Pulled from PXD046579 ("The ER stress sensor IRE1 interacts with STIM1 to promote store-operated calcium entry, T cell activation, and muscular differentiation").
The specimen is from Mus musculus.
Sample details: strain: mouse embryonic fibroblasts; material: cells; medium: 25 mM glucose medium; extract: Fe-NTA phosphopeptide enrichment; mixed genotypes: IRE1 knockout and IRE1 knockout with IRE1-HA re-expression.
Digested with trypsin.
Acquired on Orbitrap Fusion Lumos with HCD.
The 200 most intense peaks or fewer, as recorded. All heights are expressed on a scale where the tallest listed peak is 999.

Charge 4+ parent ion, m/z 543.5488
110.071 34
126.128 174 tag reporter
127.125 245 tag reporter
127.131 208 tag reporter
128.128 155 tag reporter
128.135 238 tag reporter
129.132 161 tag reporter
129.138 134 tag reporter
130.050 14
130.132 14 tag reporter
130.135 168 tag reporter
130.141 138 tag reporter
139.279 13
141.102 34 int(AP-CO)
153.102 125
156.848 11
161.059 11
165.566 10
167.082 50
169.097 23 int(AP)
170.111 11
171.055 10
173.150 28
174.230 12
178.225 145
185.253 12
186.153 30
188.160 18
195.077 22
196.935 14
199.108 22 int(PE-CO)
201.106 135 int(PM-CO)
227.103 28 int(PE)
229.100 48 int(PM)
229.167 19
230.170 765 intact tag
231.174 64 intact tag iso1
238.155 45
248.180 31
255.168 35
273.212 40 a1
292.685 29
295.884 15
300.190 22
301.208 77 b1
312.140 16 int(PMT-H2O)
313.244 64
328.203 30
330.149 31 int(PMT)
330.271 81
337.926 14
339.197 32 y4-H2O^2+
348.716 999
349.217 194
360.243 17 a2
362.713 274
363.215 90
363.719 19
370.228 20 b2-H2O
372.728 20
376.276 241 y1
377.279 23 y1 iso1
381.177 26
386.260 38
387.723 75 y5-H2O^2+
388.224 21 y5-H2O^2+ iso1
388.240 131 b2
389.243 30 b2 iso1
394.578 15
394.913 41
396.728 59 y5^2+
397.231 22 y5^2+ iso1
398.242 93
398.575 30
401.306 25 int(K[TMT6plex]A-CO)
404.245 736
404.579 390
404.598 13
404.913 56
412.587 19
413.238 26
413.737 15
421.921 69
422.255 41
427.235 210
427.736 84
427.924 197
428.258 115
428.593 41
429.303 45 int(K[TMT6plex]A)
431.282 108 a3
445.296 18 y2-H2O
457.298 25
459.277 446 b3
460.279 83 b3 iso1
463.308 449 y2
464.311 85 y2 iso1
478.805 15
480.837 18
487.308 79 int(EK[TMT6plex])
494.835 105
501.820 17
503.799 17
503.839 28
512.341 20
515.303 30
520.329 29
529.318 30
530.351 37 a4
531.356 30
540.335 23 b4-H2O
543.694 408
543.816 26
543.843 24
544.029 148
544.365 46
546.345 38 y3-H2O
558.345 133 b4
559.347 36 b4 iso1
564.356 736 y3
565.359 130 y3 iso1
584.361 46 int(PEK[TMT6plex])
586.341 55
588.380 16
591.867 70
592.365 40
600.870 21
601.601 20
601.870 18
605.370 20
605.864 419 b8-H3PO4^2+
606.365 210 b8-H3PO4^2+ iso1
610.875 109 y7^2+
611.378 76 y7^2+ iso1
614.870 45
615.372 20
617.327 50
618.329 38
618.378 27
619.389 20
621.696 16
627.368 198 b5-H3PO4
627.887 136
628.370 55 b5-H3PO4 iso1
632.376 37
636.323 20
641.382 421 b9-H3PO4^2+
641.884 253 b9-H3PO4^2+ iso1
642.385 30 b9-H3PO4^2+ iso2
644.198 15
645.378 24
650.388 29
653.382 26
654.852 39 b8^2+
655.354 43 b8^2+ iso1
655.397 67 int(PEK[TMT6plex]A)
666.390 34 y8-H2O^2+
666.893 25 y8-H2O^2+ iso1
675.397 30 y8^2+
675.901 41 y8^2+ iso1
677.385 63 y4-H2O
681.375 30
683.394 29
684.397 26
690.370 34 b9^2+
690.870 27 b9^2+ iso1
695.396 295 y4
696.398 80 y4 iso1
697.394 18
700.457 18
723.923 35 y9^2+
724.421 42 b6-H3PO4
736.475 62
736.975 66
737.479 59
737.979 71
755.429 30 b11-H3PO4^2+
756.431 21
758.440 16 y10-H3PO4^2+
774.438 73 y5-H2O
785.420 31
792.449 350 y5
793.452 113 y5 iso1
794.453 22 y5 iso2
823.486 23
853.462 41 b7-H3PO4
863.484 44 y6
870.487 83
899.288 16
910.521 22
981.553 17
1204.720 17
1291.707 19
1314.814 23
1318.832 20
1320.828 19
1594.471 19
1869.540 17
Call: [TMT6plex]-ASAVS[Phospho]PEK[TMT6plex]APMTSK[TMT6plex], 99%
Molecular formula: C83[13C]12H163N19[15N]3O30PS
Calculated mass: 2170.1677 Da
Matched intensity: 56%
Cleavages seen: 13 of 13
Source protein: Treacle protein (Tcof1, O08784)
Location: 1212-1225
Protein's organism: Mus musculus
Measured neutral mass: 2170.166 Da
Residues the ladder does not order: none